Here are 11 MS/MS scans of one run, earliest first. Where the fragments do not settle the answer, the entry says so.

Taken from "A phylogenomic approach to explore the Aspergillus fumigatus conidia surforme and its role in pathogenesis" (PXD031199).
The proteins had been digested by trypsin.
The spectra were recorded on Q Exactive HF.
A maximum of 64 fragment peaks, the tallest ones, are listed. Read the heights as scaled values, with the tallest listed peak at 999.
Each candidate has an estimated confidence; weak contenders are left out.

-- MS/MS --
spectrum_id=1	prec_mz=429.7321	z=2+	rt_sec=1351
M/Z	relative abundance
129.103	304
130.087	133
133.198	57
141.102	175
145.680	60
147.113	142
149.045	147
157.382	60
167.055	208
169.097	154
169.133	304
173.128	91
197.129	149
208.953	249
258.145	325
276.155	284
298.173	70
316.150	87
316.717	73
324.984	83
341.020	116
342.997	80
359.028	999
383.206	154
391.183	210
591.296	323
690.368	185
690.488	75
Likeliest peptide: APVTVDEK [high]
Stretches of unproven order: A1-P2, T4-V5
Explained peaks:
129.103 y1-H2O
130.087 y1-NH3
141.102 a2
147.113 y1
169.097 b2
258.145 y2-H2O
276.155 y2
298.173 int. PVT
316.150 int. TVD
391.183 y3
591.296 y5
690.368 y6

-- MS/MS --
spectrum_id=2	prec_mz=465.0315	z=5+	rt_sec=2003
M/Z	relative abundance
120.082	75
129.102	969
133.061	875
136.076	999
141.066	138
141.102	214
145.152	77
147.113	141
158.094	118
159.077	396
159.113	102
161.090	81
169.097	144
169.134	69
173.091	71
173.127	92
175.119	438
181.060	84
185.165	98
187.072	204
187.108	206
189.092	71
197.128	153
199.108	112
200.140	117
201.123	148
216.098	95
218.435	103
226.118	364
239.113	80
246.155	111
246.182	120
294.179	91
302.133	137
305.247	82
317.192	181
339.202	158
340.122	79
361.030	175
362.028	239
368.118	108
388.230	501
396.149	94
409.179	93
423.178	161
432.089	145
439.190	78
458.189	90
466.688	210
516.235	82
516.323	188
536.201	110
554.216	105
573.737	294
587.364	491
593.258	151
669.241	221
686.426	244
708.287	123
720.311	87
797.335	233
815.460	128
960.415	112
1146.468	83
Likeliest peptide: APQLTSQM(+15.99)THEEHEVAKAAAR [fairly high]
Stretches of unproven order: A1-P2, Q3-E14
Explained peaks:
141.102 a2
158.094 y1-NH3
169.097 b2
175.119 y1
246.155 y2
317.192 y3
339.202 int. PQL
388.230 y4
396.149 int. HEE
516.323 y5
587.364 y6
686.426 y7

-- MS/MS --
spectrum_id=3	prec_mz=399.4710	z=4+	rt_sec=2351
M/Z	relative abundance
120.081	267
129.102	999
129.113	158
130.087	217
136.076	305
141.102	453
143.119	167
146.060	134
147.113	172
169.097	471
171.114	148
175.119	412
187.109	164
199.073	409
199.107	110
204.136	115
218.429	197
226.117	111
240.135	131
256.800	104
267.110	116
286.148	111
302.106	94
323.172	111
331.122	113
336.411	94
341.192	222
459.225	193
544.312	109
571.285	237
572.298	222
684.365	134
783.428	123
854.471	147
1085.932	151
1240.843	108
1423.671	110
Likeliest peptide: KNSEIAPAVLTEHGK picked at isotope +1 [high]
Stretches of unproven order: K1-E4, A6-P7, T11-E12
Explained peaks:
129.102 y1-H2O
130.087 y1-NH3
147.113 y1
187.109 y2-NH3
204.136 y2
226.117 b2-NH3
240.135 int. APA
286.148 y5++
331.122 int. NSE
341.192 y3
459.225 b4
571.285 y5
572.298 b5
684.365 y6
783.428 y7
854.471 y8

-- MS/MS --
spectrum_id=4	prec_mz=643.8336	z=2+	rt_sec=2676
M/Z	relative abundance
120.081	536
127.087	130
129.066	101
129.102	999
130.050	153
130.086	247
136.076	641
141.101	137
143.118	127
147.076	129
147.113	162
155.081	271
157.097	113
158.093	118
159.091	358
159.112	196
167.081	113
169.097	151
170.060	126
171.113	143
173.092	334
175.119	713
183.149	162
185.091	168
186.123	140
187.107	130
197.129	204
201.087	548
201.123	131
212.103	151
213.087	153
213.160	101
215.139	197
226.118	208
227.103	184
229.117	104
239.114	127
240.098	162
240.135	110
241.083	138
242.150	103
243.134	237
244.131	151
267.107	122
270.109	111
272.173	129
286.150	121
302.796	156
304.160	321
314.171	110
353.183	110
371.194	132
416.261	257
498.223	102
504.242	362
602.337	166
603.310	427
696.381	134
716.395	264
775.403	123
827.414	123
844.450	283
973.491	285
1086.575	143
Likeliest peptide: AEIEQIVAEER [high]
Stretches of unproven order: A1-E2, A8-E9
Explained peaks:
158.093 y1-NH3
173.092 a2
175.119 y1
201.087 b2
286.150 y2-H2O
304.160 y2
314.171 b3
353.183 int. IEQ-H2O
371.194 int. IEQ
504.242 y4
603.310 y5
716.395 y6
827.414 y7-NH3
844.450 y7
973.491 y8
1086.575 y9

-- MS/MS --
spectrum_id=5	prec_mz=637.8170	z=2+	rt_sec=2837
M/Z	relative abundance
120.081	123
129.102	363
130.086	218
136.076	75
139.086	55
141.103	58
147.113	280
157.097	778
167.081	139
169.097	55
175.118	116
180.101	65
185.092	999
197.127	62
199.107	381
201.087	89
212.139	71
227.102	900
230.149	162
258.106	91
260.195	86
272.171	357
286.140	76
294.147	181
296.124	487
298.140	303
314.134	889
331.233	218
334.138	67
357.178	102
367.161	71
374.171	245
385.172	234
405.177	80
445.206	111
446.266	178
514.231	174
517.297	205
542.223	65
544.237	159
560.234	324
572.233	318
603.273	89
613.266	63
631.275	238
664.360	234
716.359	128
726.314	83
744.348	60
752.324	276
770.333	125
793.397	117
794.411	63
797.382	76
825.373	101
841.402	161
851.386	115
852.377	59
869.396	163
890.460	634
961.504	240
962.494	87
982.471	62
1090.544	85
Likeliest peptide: SPEAPEFADALK [high]
Stretches of unproven order: S1-P2, P5-E6
Explained peaks:
120.081 F immonium
129.102 y1-H2O
130.086 y1-NH3
141.103 int. AP-CO
147.113 y1
157.097 a2
167.081 b2-H2O
169.097 int. AP
185.092 b2
199.107 int. PE-CO
201.087 int. EA
227.102 int. PE
258.106 int. ADA
260.195 y2
286.140 a3
296.124 b3-H2O
298.140 int. PEA
314.134 b3
331.233 y3
334.138 int. FAD
357.178 a4
367.161 b4-H2O
374.171 int. PEF
385.172 b4
405.177 int. FADA
445.206 int. APEF
446.266 y4
517.297 y5
560.234 int. PEFAD
631.275 int. PEFADA
664.360 y6
890.460 y8
961.504 y9
1090.544 y10

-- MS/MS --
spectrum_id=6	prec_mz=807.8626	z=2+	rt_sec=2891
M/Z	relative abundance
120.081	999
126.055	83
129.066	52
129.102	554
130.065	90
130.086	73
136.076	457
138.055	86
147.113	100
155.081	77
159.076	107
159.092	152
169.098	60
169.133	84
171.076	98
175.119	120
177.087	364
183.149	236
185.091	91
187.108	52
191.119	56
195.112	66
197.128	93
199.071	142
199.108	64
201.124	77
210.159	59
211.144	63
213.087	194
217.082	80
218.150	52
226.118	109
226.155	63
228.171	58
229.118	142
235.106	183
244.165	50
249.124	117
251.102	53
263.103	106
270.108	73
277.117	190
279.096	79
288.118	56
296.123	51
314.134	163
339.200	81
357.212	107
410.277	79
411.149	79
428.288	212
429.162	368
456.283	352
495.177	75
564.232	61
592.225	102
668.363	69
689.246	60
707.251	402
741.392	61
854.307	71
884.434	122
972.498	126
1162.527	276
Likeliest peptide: KVEVPDTDYDFESA [high]
Stretches of unproven order: K1-V2, P5-D6, T7-D8, Y9-D10, F11-E12, S13-A14
Explained peaks:
120.081 F immonium
136.076 Y immonium
159.076 y2-H2O
177.087 y2
210.159 b2-H2O
211.144 b2-NH3
228.171 b2
288.118 y3-H2O
296.123 int. PDT-H2O
314.134 int. PDT
339.200 b3-H2O
357.212 b3
428.288 a4
429.162 int. PDTD
456.283 b4
592.225 int. PDTDY
668.363 b6
707.251 int. PDTDYD
884.434 b8
1162.527 b10

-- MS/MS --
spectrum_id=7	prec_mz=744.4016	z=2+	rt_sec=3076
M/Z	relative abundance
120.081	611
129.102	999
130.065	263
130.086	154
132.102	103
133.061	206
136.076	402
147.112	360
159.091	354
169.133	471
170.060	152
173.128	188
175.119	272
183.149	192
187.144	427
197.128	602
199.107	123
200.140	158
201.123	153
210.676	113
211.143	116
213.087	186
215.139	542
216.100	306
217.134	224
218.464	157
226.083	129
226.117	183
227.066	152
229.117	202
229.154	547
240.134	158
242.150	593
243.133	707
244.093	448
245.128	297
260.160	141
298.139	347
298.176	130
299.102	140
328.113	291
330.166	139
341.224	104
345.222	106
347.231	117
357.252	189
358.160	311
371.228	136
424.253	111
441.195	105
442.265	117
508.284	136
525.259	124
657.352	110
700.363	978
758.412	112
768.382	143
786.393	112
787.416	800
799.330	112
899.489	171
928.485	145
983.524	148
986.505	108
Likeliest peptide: IEKAGGETLTLDQL [high]
Stretches of unproven order: I1-E2, G5-T8, T10-D12
Explained peaks:
132.102 y1
215.139 a2
242.150 y2-H2O
243.133 b2
260.160 y2
358.160 y3-NH3
371.228 b3
424.253 b4-H2O
442.265 b4
768.382 b8-H2O
786.393 b8
899.489 b9

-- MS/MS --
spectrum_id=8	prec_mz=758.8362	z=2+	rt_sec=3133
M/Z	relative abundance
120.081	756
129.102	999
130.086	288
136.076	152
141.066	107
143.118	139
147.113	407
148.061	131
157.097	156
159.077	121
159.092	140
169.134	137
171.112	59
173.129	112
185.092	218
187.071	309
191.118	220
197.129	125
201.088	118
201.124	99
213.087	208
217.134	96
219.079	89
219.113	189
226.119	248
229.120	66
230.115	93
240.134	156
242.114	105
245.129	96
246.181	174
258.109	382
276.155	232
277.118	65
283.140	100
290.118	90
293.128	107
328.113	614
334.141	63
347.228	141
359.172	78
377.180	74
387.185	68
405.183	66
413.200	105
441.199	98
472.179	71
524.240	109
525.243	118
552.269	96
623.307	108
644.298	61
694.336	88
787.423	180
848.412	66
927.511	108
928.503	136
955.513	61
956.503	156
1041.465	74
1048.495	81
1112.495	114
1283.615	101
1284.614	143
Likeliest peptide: ADAFAEAM(+15.99)AAFEKE [high]
Stretches of unproven order: A1-D2, E6-M8, F11-E12
Explained peaks:
120.081 F immonium
148.061 y1
159.077 a2
187.071 b2
230.115 a3
258.109 b3
276.155 y2
290.118 int. AM(+15.99)A
334.141 int. DAF
377.180 a4
387.185 y3-H2O
405.183 b4
552.269 y4
623.307 y5
694.336 y6
848.412 y8-CH4SO
1041.465 y9
1048.495 y10-CH4SO
1112.495 y10

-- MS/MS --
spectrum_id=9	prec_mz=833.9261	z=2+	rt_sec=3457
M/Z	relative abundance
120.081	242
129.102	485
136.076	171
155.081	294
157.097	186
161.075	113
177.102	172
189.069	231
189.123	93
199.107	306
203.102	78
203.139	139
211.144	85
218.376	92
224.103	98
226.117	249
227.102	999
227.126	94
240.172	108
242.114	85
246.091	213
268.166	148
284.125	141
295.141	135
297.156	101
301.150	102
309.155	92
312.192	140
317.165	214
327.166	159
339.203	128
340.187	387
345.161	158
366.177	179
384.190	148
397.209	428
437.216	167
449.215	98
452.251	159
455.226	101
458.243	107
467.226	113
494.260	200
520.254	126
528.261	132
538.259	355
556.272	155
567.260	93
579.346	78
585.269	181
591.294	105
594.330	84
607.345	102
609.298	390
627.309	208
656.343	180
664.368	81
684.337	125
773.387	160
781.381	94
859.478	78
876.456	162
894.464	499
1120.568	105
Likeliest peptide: ATAGPSAAPGIPEIGMGVA [fairly high]
Stretches of unproven order: A1-G4, P5-A7, P9-G10, P12-E13, I14-G17, V18-A19
Explained peaks:
155.081 b2-H2O
189.123 y2
224.103 int. GPS-H2O
226.117 b3-H2O
242.114 int. GPS
246.091 int. GMG
268.166 int. PGI
297.156 int. AAPG
301.150 b4
327.166 int. TAGP
339.203 int. APGI
340.187 int. IPE
345.161 int. GMGV
397.209 int. GIPE
467.226 b6-H2O
494.260 int. PGIPE
538.259 b7-H2O
556.272 b7
585.269 int. PEIGMG
607.345 int. PGIPEI
609.298 b8-H2O
627.309 b8
773.387 y8
781.381 b10
876.456 b11-H2O
894.464 b11
1120.568 b13

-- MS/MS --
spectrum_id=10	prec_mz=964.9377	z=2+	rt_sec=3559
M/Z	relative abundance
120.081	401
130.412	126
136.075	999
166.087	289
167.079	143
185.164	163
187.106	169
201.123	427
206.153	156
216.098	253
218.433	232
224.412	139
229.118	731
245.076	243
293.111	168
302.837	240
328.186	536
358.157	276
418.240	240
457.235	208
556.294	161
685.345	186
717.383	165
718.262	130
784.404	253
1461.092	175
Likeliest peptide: EVVIDEVSQEEDYEVF [fairly high]
Stretches of unproven order: E1-V2, I4-D5, S8-V15
Explained peaks:
120.081 F immonium
136.075 Y immonium
166.087 y1
187.106 int. VS
201.123 a2
216.098 int. SQ
229.118 b2
245.076 int. DE
293.111 int. YE
328.186 b3
358.157 int. IDE
556.294 b5
685.345 b6
784.404 b7

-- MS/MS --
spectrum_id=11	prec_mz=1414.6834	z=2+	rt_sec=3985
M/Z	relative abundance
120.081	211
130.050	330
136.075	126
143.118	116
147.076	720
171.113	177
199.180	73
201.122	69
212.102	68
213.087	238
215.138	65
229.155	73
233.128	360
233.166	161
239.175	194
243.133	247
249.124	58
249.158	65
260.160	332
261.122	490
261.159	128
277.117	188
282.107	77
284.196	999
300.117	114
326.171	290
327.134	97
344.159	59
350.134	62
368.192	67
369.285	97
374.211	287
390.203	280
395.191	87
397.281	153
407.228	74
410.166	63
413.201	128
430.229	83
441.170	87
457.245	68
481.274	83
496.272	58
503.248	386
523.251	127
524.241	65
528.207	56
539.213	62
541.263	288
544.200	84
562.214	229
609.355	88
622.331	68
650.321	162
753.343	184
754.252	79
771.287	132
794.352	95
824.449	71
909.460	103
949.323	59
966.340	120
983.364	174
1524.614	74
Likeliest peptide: GLLIPDLSQPDPNDNSNEPYLEFLQ [medium]
Explained peaks:
120.081 F immonium
130.050 y1-NH3
136.075 Y immonium
143.118 a2
147.076 y1
171.113 b2
243.133 y2-NH3
260.160 y2
284.196 b3
326.171 int. IPD
369.285 a4
390.203 y3-NH3
397.281 b4
407.228 y3
413.201 int. PDLS
441.170 int. PNDN
503.248 int. EPYL
528.207 int. PNDNS
539.213 int. PDPND
541.263 int. PDLSQ
609.355 b6
650.321 int. PYLEF
909.460 y7